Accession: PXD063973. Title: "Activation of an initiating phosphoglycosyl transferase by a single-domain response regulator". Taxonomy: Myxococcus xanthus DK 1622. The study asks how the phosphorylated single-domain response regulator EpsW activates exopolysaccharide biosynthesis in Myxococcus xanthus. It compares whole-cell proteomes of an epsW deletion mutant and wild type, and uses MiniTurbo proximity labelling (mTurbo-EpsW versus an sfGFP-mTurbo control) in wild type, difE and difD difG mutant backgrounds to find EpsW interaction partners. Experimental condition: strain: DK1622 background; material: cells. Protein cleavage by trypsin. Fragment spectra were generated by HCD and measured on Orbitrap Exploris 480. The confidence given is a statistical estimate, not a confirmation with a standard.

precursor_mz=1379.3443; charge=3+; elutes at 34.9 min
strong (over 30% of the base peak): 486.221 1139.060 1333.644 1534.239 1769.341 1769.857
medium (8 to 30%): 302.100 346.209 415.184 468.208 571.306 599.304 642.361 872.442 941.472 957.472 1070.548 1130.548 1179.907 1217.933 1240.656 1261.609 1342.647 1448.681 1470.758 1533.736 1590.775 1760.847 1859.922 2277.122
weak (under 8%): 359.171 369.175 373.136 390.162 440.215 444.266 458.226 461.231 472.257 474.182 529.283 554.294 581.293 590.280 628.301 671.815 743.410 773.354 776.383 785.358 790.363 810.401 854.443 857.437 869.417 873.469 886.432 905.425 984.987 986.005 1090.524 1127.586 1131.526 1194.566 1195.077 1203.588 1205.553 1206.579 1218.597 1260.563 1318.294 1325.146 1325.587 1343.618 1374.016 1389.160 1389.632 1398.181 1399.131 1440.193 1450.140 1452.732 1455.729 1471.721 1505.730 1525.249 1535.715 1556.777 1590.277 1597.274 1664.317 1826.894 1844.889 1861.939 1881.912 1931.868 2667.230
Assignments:
| m/z | ion |
|---|---|
| 1139.06 | y22(2+) |
| 1769.86 | y33(2+) iso1 |
| 1534.24 | y29(2+) iso1 |
| 1333.64 | y25(2+) |
| 486.22 | b5 |
| 1769.34 | y33(2+) |
| 599.30 | b6 |
| 1533.74 | y29(2+) |
| 346.21 | y4 |
| 1448.68 | y27(2+) |
| 1590.78 | y30(2+) iso1 |
| 1070.55 | b10 |
| 1240.66 | b12 |
| 642.36 | PNFIGI internal |
| 415.18 | LN[+0.9840]GE internal |
| 1342.65 | y13 |
| 2277.12 | y22 |
| 957.47 | b9 |
| 468.21 | b5-18 |
| 1859.92 | b17 |
| 1130.55 | y22-17(2+) |
| 1470.76 | b14 |
| 941.47 | y18(2+) |
| 1760.85 | y33-17(2+) |
| 302.10 | N[+0.9840]GE internal |
| 472.26 | IPNF internal |
| 458.23 | a5 |
| 1590.28 | y30(2+) |
| 1881.91 | y18 |
| 359.17 | PNF internal |
| 776.38 | y8 |
| 1195.08 | y23-17(2+) |
| 1205.55 | y12 |
| 1398.18 | y26(2+) |
| 581.29 | b6-18 |
| 461.23 | y5 |
| 1556.78 | y15 |
| 1127.59 | b11 |
| 671.82 | y13(2+) |
| 905.43 | y9 |
| 1203.59 | y23(2+) |
| 1389.63 | y26-17(2+) |
| 590.28 | y6 |
| 810.40 | b8 |
| 1090.52 | y21(2+) |
| 1325.59 | y13-17 |
| 1194.57 | y23-18(2+) |
| 1440.19 | y27-17(2+) |
| 984.99 | y19(2+) |
| 373.14 | EDGA internal |
| 1455.73 | y14 |
| 1452.73 | b14-18 |
| 1389.16 | y26-18(2+) |
| 529.28 | PNFIG internal |
Proposed peptide: ALN[+0.9840]GEIPNFIGITEPYEPPNSPEVTIHSNVESVEDGAAK
How sure: 95%
Molecular formula: C182H279N45O65
Calculated mass: 4134.9910 Da
Error: +4.9 ppm
Share of listed intensity explained: 77%
Bond coverage: 23 of 38
Species: Myxococcus xanthus